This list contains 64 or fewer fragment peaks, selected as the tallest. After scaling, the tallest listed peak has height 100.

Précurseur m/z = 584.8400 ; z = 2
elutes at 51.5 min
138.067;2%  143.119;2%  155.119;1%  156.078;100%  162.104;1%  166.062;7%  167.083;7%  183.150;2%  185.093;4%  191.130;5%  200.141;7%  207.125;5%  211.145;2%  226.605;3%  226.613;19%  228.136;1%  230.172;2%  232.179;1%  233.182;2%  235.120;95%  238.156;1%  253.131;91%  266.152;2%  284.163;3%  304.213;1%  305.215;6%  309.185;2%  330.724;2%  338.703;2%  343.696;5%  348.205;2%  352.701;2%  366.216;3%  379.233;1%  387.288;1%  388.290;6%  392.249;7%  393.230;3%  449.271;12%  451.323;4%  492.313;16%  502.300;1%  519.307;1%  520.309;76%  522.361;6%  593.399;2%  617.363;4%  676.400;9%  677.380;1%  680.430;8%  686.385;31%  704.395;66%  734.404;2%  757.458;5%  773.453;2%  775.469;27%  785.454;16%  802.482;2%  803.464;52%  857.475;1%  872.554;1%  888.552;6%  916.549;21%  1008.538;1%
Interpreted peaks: y1-H2O at 138.067, y1 at 156.078, PS-H2O internal at 167.083, LP-CO internal at 183.150, PS internal at 185.093, LP internal at 211.145, y2-H2O at 235.120, y2 at 253.131, PSV-H2O internal at 266.152, PSV internal at 284.163, whole tag at 305.215, y3-H2O at 348.205, y3 at 366.216, b1 at 392.249, b2 at 449.271, a3 at 492.313, b3-H2O at 502.300, b3 at 520.309, b4 at 617.363, a5 at 676.400, b5-H2O at 686.385, b5 at 704.395, a6 at 775.469, b6-H2O at 785.454, b6 at 803.464, a7 at 888.552, b7 at 916.549
Peptide call: [TMTpro]-SGAPSVLPH
Confidence: confident
Mods: a TMTpro tag on the N-terminus
Precursor error: +7.0 ppm
Explained intensity: 85%
Cleavages seen: 8 of 8
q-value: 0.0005
Protein: Calcium/calmodulin-dependent protein kinase type II subunit alpha (Camk2a, P11798)
Location: 470-478
Protein's organism: Mus musculus
Observed mass: 1167.665 Da
Order not shown by the fragments: none

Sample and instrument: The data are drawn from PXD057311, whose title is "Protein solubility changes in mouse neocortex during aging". Derived from Mus musculus. Enzymatic digestion was performed using trypsin. Fragmentation was carried out by HCD, with Orbitrap Exploris 480 as the instrument.